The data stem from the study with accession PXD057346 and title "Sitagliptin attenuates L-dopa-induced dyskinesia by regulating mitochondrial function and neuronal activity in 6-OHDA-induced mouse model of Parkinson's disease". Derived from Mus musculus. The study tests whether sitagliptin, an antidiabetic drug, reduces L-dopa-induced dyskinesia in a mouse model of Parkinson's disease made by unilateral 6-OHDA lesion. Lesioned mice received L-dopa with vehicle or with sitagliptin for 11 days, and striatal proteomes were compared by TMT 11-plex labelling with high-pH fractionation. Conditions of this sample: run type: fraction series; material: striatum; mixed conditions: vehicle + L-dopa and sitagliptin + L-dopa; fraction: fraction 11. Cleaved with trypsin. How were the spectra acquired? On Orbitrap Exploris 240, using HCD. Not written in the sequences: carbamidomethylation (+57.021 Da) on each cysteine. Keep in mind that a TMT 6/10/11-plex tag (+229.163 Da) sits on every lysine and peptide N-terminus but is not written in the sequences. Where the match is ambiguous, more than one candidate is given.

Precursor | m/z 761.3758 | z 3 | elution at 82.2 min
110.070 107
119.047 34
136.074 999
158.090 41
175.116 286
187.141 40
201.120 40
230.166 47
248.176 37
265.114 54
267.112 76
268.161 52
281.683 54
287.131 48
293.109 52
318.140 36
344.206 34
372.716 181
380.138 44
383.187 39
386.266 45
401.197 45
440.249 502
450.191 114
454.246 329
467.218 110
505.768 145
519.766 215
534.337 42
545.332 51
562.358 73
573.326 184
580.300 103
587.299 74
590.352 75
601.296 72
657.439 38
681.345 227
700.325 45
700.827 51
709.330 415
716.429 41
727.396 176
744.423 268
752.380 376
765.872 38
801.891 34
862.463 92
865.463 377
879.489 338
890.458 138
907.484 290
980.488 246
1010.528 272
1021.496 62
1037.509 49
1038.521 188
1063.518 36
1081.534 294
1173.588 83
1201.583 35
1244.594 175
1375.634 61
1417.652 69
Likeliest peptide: RGFPGYMYTDLATIYER
Confidence: 99%
Modified residues: only the fixed ones
Mass error: -15.3 ppm
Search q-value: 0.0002
Observed mass: 2281.106 Da
Ion assignments:
  136.074 immonium Y
  158.090 y1-NH3+
  175.116 y1+
  230.166 tag ion
  265.114 internal-YT
  287.131 y2-NH3+
  293.109 internal-YE
  318.140 internal-PGY
  344.206 b4++
  372.716 b5++
  380.138 internal-YTD
  386.266 b1+
  401.197 internal-TDLA
  450.191 y3-NH3+
  454.246 b6++
  467.218 y3+
  519.766 b7++
  562.358 a3+
  573.326 b3-NH3+
  580.300 y4+
  590.352 b3+
  601.296 b8++
  681.345 y5+
  700.325 b10-H2O++
  700.827 b10-H2O++ M+1
  709.330 b10++
  716.429 a5+
  727.396 b5-NH3+
  744.423 b5+
  752.380 y6+
  765.872 b11++
  865.463 y7+
  879.489 a6+
  890.458 b6-NH3+
  907.484 b6+
  980.488 y8+
  1010.528 a7+
  1021.496 b7-NH3+
  1038.521 b7+
  1063.518 y9-H2O+
  1081.534 y9+
  1173.588 a8+
  1201.583 b8+
  1244.594 y10+
  1375.634 y11+
  1417.652 b10+